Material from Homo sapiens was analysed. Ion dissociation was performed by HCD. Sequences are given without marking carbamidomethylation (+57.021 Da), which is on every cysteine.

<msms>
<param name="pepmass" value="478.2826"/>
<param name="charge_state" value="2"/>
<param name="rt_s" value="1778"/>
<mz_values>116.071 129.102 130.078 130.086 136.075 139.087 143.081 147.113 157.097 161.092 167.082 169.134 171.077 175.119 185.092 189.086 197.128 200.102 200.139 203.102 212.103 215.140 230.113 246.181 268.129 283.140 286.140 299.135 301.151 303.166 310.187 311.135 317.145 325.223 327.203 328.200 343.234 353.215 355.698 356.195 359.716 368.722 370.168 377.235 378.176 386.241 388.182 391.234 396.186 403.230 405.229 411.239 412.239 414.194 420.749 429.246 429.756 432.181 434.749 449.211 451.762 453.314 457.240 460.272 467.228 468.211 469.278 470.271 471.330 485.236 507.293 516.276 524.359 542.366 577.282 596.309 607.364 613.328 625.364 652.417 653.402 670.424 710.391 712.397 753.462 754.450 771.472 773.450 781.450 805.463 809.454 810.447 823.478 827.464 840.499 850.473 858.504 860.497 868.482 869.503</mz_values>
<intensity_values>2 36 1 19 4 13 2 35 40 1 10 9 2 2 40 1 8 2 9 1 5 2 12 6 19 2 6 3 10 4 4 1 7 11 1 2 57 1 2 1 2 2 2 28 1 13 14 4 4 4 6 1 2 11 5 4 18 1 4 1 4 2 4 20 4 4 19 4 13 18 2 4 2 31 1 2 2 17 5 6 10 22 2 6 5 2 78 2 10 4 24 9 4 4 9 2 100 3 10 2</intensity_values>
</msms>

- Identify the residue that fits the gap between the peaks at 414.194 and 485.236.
  The step is 71.042; alanine (A) has residue mass 71.037 and matches it.

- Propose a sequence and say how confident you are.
  PSTQAKPVK
Chance of being right: 99%
Close rivals: none close

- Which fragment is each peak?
  129.102: y1-18, 130.086: y1-17, 147.113: y1, 157.097: a2, 161.092: int. ST-28, 167.082: b2-18, 169.134: int. PV-28, 171.077: int. ST-18, 185.092: b2, 189.086: int. ST, 197.128: int. PV, 200.102: int. QA, 200.139: int. AK, 212.103: int. TQ-18, 230.113: int. TQ, 246.181: y2, 268.129: b3-18, 283.140: int. TQA-18, 286.140: b3, 299.135: int. STQ-18, 301.151: int. TQA, 317.145: int. STQ, 325.223: y3-18, 327.203: y6-17(2+), 328.200: int. QAK, 343.234: y3, 355.698: b7(2+), 377.235: y7-18(2+), 386.241: y7(2+), 388.182: int. STQA, 396.186: b4-18, 405.229: b8(2+), 414.194: b4, 420.749: y8-18(2+), 429.246: int. TQAK, 429.756: y8(2+), 457.240: a5, 467.228: b5-18, 468.211: b5-17, 469.278: precursor-18(2+), 471.330: y4, 485.236: b5, 542.366: y5, 596.309: b6-17, 613.328: b6, 653.402: y6-17, 670.424: y6, 710.391: b7, 753.462: y7-18, 754.450: y7-17, 771.472: y7, 809.454: b8, 840.499: y8-18, 858.504: y8

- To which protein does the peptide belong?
  RWD domain-containing protein 2A (RWDD2A, Q9UIY3), residues 144 to 152.